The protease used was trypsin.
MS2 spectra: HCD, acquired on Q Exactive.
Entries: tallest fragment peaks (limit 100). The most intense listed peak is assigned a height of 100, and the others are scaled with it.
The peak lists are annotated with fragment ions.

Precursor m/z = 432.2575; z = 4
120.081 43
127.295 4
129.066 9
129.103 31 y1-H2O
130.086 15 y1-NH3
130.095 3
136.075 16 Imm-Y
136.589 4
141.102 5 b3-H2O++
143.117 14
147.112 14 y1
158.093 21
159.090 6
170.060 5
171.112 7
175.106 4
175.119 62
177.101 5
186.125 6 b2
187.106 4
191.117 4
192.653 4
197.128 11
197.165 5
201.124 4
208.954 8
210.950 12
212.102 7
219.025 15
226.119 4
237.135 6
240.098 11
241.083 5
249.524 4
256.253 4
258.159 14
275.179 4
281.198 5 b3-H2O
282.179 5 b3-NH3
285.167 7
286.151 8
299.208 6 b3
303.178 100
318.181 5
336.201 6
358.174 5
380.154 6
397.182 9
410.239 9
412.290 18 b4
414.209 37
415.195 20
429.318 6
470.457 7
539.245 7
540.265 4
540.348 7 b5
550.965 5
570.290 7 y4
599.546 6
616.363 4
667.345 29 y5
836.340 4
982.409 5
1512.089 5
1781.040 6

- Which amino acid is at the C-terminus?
  Lysine, i.e. K.

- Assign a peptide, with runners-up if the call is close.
    KGLIQIAVVHPPYYK | confident

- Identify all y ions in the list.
  y1, y4 and y5.